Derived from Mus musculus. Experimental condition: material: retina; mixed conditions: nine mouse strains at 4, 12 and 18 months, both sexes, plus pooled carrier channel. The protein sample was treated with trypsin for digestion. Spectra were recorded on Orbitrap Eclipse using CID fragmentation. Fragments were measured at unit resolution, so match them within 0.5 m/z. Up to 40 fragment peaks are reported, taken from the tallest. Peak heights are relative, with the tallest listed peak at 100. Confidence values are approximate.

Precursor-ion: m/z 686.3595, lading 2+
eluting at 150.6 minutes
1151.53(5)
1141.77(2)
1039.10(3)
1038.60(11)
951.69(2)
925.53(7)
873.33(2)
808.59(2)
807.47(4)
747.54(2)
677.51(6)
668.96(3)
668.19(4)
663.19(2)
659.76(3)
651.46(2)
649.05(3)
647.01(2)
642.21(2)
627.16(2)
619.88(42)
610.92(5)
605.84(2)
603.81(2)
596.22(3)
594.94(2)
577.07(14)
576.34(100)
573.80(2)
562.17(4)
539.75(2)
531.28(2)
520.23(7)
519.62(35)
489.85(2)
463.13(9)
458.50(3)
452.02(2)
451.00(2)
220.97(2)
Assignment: [+304.2071]-FNPFDLISD
Confidence in the match: 0.90
Not ruled out: none close
Mods: a TMTpro tag on the N-terminus; Elemental formula: C58[13C]7H95N11[15N]2O19; Calculated mass: 1370.7043 Da; Error: +0.1 ppm; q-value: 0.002; Species: Mus musculus; Termini: one end was not made by the enzyme
Fragment ions:
| m/z | ion |
|---|---|
| 1038.60 | b(6)+ |
| 925.53 | b(5)+ |
| 677.51 | parent-H2O++ |
| 1151.53 | b(7)+ |
| 562.17 | y(5)+ |
| 452.02 | b(1)+ |
| 220.97 | y(2)+ |